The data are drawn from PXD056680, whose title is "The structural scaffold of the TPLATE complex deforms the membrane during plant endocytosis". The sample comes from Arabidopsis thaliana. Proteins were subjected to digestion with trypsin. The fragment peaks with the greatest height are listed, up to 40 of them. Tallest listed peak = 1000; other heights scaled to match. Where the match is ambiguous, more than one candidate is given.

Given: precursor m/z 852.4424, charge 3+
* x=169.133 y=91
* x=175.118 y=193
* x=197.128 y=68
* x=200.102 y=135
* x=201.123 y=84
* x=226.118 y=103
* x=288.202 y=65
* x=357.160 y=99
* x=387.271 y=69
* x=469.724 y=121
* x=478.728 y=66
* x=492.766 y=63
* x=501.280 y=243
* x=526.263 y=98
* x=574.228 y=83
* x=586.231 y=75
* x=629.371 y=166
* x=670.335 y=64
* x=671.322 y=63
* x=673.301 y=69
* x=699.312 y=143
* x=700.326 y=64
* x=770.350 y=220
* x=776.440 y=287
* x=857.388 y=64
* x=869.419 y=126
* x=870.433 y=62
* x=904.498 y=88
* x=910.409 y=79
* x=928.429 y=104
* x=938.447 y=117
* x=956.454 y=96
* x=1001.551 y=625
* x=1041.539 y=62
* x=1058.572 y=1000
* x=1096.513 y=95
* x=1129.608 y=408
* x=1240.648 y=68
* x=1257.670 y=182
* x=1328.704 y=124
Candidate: (cam)-SAPVC(cam)GDLAVSLAQAGPQFNQVLR
Probability correct: 55%
Could also be: SAPVC(cam)GD(cam)LAVSLAQAGPQFNQVLR 20%
What each peak is, taking the likeliest candidate: 169.133: int PV-CO, 175.118: y1, 197.128: int PV, 200.102: int AQ, 201.123: int SL, 226.118: int PQ, 288.202: y2, 357.160: int PVC(cam), 387.271: y3, 492.766: y8-NH3++, 501.280: y8++, 629.371: y5, 776.440: y6, 857.388: b8, 904.498: y7, 910.409: b9-H2O, 1001.551: y8, 1041.539: y9-NH3, 1058.572: y9, 1096.513: b11-H2O, 1129.608: y10, 1240.648: y11-NH3, 1257.670: y11, 1328.704: y12